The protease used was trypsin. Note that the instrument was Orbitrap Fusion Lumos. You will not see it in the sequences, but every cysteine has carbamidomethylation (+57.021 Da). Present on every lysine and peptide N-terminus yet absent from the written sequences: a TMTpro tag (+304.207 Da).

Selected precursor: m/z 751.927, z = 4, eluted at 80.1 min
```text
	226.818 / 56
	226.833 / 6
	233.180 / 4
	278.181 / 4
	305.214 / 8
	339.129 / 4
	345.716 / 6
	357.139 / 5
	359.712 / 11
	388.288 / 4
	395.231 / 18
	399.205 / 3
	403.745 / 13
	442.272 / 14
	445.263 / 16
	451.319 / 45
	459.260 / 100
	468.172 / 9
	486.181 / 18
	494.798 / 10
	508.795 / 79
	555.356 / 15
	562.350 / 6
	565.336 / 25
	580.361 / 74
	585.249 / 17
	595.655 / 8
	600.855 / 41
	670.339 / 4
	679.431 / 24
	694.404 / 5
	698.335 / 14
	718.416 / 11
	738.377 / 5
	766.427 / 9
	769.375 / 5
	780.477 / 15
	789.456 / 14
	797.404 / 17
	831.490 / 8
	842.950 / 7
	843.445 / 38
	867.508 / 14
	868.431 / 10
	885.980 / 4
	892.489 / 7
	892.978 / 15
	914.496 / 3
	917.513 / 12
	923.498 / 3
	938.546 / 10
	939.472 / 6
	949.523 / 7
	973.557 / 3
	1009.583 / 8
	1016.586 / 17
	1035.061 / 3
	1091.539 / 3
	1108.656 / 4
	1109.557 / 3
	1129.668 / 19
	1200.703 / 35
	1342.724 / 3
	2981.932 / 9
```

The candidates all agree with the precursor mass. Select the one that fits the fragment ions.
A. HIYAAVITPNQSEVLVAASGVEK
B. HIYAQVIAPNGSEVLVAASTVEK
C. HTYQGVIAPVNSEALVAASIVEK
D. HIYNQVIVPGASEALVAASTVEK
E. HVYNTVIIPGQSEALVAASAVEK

B: HIYAQVIAPNGSEVLVAASTVEK. How many b and y ions does each candidate match? 11 for A, 25 for B, 5 for C, 15 for D and 4 for E.

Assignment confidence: 99%
Explained peaks:
278.181	b2(2+)
305.214	intact tag
359.712	b3(2+)
395.231	b4(2+)
442.272	b1
451.319	y1
459.260	b5(2+)
508.795	b6(2+)
555.356	b2
562.350	y2-H2O
565.336	b7(2+)
580.361	y2
600.855	b8(2+)
679.431	y3
718.416	b3
780.477	y4
789.456	b4
842.950	b13(2+)
867.508	y5
892.489	b14(2+)
917.513	b5
938.546	y6
1009.583	y7
1016.586	b6
1108.656	y8
1129.668	b7
1200.703	b8